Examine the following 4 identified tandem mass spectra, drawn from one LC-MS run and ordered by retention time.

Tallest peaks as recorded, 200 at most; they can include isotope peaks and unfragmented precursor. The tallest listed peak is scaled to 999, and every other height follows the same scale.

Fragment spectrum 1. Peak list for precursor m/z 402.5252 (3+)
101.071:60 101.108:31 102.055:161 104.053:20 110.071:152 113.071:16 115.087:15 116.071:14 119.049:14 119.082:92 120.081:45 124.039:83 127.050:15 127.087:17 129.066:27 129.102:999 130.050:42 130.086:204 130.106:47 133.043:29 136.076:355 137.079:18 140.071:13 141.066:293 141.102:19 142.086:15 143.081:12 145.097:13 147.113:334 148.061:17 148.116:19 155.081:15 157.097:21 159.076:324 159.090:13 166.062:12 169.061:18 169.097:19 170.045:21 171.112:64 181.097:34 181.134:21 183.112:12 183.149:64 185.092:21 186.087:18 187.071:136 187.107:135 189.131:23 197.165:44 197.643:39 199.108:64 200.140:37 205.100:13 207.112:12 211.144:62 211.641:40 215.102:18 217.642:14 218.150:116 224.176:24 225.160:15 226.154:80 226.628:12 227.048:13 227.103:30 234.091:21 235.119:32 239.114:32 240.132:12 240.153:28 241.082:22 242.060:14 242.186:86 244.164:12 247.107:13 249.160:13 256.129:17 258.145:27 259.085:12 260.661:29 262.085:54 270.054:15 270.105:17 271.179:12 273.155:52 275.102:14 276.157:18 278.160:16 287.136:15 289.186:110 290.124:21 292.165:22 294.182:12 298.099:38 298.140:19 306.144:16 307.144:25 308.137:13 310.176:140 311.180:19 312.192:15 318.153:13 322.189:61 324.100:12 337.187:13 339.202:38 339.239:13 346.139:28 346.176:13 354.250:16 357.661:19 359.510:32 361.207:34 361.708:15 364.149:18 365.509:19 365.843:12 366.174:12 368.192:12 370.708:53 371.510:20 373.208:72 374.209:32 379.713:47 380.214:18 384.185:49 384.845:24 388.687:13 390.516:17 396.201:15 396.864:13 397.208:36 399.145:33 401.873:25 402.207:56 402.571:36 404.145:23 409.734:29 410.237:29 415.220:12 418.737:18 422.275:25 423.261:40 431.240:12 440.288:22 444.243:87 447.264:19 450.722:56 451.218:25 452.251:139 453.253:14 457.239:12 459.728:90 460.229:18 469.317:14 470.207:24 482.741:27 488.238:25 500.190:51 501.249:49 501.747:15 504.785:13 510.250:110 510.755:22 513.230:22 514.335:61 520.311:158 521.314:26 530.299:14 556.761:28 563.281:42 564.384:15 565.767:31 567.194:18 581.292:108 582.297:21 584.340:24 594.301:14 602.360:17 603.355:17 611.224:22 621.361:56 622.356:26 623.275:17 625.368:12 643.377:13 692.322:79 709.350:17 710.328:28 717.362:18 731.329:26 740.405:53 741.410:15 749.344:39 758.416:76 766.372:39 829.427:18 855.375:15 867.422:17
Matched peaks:
- y1 +K, 147.113
- y2 +Y, 310.176
- y3 +L, 423.261
- y4 +P, 520.311
- y4++, 260.661
- y5 +T, 621.361
- y6 +H, 758.416
- y6++, 379.713
- y7++ +C(cam), 459.728
- y8++ +T, 510.250
- b2 +GE, 187.071
- y1-H2O, 129.102
- y1-NH3, 130.086
- y2-H2O, 292.165
- y5-H2O, 603.355
- y6-H2O, 740.405
- y6-H2O++, 370.708
- y7-H2O++, 450.722
- y8-H2O++, 501.249
- y9-H2O++, 565.767
- b2-H2O, 169.061
- b3-H2O, 270.105
- b5-H2O, 567.194
- a2, 159.076
- int. TPL-H2O, 294.182
- int. TPL, 312.192
- int. PLY, 374.209
- int. TC(cam)H, 399.145
- int. TC(cam)HT, 500.190
- imm. K, 101.108
- imm. E, 102.055
- imm. H, 110.071
- imm. C(cam), 133.043
- imm. Y, 136.076
- y1-H2O isotope, 130.106
- imm. Y isotope, 137.079
- y1 isotope, 148.116
- y2 isotope, 311.180
- y6++ isotope, 380.214
- y7++ isotope, 460.229
- y8-H2O++ isotope, 501.747
- y8++ isotope, 510.755
- y4 isotope, 521.314
- y6-H2O isotope, 741.410
Match: GETC(cam)HTPLYK - 99%
Error: -0.7 ppm
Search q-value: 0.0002
From protein: Contactin-associated protein 1 (CNTNAP1, P78357)
Protein positions: 573-582
Observed mass: 1204.554 Da

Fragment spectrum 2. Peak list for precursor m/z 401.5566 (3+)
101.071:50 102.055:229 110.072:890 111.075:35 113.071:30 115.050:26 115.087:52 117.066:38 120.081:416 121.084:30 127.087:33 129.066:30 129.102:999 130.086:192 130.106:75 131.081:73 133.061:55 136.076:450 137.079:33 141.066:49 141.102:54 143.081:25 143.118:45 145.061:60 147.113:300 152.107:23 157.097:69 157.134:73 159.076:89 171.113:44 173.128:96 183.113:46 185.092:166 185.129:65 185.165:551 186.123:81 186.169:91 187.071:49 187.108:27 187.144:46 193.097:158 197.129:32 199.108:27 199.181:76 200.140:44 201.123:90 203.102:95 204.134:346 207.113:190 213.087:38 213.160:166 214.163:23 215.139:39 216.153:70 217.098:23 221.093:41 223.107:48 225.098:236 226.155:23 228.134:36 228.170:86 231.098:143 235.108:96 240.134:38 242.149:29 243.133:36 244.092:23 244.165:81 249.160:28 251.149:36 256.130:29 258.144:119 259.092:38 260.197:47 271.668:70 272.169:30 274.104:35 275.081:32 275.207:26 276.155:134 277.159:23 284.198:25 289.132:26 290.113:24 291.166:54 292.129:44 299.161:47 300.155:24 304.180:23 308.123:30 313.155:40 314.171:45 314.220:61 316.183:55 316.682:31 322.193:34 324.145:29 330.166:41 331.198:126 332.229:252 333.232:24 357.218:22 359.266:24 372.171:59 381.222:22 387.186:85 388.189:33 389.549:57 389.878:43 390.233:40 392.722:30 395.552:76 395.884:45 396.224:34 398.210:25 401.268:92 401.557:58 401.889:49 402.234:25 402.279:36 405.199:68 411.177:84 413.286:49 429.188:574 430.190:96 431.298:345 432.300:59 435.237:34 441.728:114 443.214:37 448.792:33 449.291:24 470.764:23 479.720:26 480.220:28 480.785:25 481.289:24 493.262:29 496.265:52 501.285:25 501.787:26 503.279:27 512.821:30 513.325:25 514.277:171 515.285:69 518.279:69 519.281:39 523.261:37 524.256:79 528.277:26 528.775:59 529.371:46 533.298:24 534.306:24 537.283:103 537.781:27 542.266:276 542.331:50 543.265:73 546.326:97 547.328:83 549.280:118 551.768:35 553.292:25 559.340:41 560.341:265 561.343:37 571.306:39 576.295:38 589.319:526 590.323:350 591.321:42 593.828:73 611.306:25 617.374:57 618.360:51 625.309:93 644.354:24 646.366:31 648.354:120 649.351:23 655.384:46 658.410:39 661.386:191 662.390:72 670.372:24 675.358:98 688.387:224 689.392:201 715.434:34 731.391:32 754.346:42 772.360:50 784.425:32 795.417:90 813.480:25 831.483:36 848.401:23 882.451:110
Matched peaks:
- y1 +K, 147.113
- y2 +G, 204.134
- y3 +K, 332.229
- y4 +V, 431.298
- y4++, 216.153
- y5 +E, 560.341
- y6 +T, 661.386
- y6++, 331.198
- y10++, 533.298
- b2 +HS, 225.098
- b3 +F, 372.171
- b4 +G, 429.188
- b7 +LTE, 772.360
- b10++ +VKG, 528.775
- y1-H2O, 129.102
- y1-NH3, 130.086
- y2-H2O, 186.123
- y2-NH3, 187.108
- y3-H2O, 314.220
- y4-H2O, 413.286
- y5-H2O, 542.331
- y5-H2O++, 271.668
- y6-H2O++, 322.193
- y8-H2O, 813.480
- b4-H2O, 411.177
- b5-H2O, 524.256
- b6-H2O, 625.309
- b6-H2O++, 313.155
- b7-H2O, 754.346
- prec-H2O+++, 395.552
- prec+++, 401.557
- int. SFG, 292.129
- int. TEV, 330.166
- imm. E, 102.055
- imm. H, 110.072
- imm. F, 120.081
- imm. H isotope, 111.075
- imm. F isotope, 121.084
- y1-H2O isotope, 130.106
- y5-H2O++ isotope, 272.169
- y3 isotope, 333.232
- prec-H2O+++ isotope, 395.884
- prec+++ isotope, 401.889
- b4 isotope, 430.190
- y4 isotope, 432.300
- y5 isotope, 561.343
- y6 isotope, 662.390
Match: HSFGLTEVKGK - 99%
Error: +2.0 ppm
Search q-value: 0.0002
From protein: Kelch-like protein 11 (KLHL11, Q9NVR0)
Protein positions: 444-454
Observed mass: 1201.648 Da
Probable second peptide in the scan: TGYSFVNC(cam)KK (3+, m/z 401.87): b2 159.076, y2 275.207, y3 435.237, y4 549.280, y5 648.354, y6 795.417, y7 882.451

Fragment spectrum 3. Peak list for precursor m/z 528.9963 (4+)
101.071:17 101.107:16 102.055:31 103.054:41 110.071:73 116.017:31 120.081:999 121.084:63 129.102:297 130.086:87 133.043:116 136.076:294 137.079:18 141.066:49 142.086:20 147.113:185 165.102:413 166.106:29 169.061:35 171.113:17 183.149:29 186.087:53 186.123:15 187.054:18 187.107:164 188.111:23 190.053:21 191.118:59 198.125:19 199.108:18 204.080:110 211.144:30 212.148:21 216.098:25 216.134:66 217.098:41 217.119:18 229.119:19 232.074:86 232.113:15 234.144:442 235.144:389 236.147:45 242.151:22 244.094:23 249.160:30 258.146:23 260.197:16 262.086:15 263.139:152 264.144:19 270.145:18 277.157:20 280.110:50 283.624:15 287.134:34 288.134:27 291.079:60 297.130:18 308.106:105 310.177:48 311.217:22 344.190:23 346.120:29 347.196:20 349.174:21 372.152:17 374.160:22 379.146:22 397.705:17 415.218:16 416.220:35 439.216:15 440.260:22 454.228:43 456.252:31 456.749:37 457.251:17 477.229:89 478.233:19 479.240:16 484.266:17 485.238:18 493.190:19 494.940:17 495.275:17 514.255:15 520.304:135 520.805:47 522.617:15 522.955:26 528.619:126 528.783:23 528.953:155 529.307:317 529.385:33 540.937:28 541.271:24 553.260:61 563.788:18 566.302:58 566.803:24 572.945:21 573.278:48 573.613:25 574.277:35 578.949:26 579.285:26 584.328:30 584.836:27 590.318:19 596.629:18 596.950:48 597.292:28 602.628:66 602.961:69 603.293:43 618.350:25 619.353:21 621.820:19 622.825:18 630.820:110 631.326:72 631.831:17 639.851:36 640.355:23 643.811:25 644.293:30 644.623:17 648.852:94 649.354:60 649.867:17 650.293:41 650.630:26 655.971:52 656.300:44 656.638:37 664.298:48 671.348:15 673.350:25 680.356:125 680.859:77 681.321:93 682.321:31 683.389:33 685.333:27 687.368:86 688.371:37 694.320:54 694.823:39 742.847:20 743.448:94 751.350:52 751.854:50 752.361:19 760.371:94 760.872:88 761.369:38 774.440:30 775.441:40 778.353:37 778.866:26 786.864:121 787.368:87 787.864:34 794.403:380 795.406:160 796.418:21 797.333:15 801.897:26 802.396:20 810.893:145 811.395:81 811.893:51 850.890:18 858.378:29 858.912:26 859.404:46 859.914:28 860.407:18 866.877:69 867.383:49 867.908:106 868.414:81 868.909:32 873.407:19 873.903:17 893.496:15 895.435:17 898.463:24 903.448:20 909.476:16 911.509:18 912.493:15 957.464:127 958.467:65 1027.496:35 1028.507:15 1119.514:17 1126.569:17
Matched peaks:
- y1 +K, 147.113
- y2 +S, 234.144
- y3 +D, 349.174
- y5 +GA, 477.229
- y6 +I, 590.318
- y7 +P, 687.368
- y7++, 344.190
- y10++ +C(cam)RK, 566.302
- y11++ +E, 630.820
- y12++ +V, 680.356
- y13++ +C(cam), 760.371
- y14++ +T, 810.893
- y14+++, 540.937
- y15++ +N, 867.908
- y15+++, 578.949
- y16++ +A, 903.448
- y16+++, 602.628
- y17+++ +C(cam), 655.971
- b2 +FC(cam), 308.106
- b3 +A, 379.146
- b4 +N, 493.190
- y1-H2O, 129.102
- y1-NH3, 130.086
- y2-H2O, 216.134
- y2-NH3, 217.119
- y6-NH3, 573.278
- y11-H2O++, 621.820
- y12-H2O++, 671.348
- y14-H2O++, 801.897
- y15-H2O++, 858.912
- y15-NH3++, 859.404
- a2, 280.110
- int. IGA, 242.151
- int. GAD, 244.094
- int. ANT, 287.134
- int. C(cam)AN, 346.120
- int. PIGAD, 454.228
- int. EC(cam)RK, 574.277
- imm. K, 101.107
- imm. E, 102.055
- imm. F, 120.081
- imm. C(cam), 133.043
- imm. F isotope, 121.084
- y5 isotope, 478.233
- y14+++ isotope, 541.271
- y10++ isotope, 566.803
- y15+++ isotope, 579.285
- y16+++ isotope, 602.961
- y16+++ 2nd isotope, 603.293
- y11++ isotope, 631.326
- y11++ 2nd isotope, 631.831
- y17+++ isotope, 656.300
- y17+++ 2nd isotope, 656.638
- y12++ isotope, 680.859
- y7 isotope, 688.371
- y13++ isotope, 760.872
- y13++ 2nd isotope, 761.369
- y14-H2O++ isotope, 802.396
- y14++ isotope, 811.395
- y14++ 2nd isotope, 811.893
- y15++ isotope, 868.414
- y15++ 2nd isotope, 868.909
Match: FC(cam)ANTC(cam)VEC(cam)RKPIGADSK - 99%
Error: +0.5 ppm
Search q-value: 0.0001
From protein: Four and a half LIM domains protein 1 (FHL1, Q13642)
Protein positions: 35-52
Observed mass: 2111.956 Da

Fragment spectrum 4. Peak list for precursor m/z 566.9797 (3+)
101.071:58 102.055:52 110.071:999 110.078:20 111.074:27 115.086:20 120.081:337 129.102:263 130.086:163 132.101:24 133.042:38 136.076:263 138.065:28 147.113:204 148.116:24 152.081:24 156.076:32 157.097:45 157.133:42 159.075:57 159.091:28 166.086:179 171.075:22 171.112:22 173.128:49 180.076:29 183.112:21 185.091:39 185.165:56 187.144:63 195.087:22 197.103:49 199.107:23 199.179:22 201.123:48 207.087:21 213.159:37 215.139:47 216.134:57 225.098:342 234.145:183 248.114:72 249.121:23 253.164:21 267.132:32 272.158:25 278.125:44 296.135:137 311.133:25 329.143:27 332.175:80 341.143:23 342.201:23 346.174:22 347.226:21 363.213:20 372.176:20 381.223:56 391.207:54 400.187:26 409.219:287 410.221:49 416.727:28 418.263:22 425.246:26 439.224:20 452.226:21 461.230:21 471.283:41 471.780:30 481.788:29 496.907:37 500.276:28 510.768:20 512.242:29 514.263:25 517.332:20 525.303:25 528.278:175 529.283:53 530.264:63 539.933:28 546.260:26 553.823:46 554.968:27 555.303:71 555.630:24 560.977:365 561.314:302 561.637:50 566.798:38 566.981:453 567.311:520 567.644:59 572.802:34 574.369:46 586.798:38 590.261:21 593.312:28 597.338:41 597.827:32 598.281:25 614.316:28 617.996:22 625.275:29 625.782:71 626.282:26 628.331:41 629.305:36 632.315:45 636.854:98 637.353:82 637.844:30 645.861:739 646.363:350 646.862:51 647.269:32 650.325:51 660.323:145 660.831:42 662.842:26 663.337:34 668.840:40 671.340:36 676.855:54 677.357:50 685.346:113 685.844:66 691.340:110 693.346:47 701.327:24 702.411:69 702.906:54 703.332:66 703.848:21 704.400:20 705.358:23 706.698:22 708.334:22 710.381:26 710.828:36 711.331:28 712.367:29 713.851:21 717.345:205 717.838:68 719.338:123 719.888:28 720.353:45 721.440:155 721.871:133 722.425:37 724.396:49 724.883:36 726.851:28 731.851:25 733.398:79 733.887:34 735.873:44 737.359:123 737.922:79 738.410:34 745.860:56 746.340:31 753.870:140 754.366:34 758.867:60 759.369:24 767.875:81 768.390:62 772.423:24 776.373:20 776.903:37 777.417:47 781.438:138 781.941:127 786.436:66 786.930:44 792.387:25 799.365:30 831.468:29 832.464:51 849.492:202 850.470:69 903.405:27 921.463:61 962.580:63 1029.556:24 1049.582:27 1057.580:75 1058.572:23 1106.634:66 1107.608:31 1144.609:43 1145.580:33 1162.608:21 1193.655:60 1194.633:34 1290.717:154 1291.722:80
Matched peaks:
- y1 +K, 147.113
- y2 +S, 234.145
- y3 +L, 347.226
- y4 +A, 418.263
- y5 +R, 574.369
- y6 +F, 721.440
- y7 +Q, 849.492
- y7++, 425.246
- y8 +L, 962.580
- y8++, 481.788
- y10 +GS, 1106.634
- y10++, 553.823
- y11 +S, 1193.655
- y11++, 597.338
- y12 +P, 1290.717
- y12++, 645.861
- y14++ +AL, 737.922
- y15++ +S, 781.438
- b2 +HS, 225.098
- b3 +A, 296.135
- b4 +L, 409.219
- b7 +PSG, 650.325
- b8 +S, 737.359
- b13++, 676.855
- b14++ +L, 733.398
- y1-H2O, 129.102
- y1-NH3, 130.086
- y2-H2O, 216.134
- y4-NH3++, 201.123
- y7-NH3, 832.464
- y12-H2O++, 636.854
- b2-H2O, 207.087
- b3-H2O, 278.125
- b4-H2O, 391.207
- b7-H2O, 632.315
- b14-H2O++, 724.396
- b14-NH3++, 724.883
- a2, 197.103
- a4, 381.223
- prec-H2O+++, 560.977
- prec+++, 566.981
- int. PS-CO, 157.097
- int. SA, 159.075
- int. PS, 185.091
- int. PSGS, 329.143
- imm. Q, 101.071
- imm. H, 110.071
- imm. F, 120.081
- imm. H isotope, 111.074
- y1 isotope, 148.116
- b4 isotope, 410.221
- prec-H2O+++ isotope, 561.314
- prec+++ isotope, 567.311
- prec+++ 2nd isotope, 567.644
- y12-H2O++ isotope, 637.353
- y12++ isotope, 646.363
- y12++ 2nd isotope, 646.862
- b13++ isotope, 677.357
- y15++ isotope, 781.941
- y12 isotope, 1291.722
Match: HSALPSGSLQFRALSK - 99%
Error: -2.4 ppm
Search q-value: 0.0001
From protein: Protein turtle homolog B (IGSF9B, Q9UPX0)
Protein positions: 465-480
Observed mass: 1697.917 Da

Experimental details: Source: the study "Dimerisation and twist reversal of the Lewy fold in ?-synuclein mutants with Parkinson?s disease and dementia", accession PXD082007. The biological source of the sample is Homo sapiens. Recorded for this sample: material: brain; extract: sarkosyl-insoluble fraction; method: label-free LC-MS/MS, Q Exactive Plus. The proteins were cleaved with trypsin. Spectra were acquired by HCD fragmentation.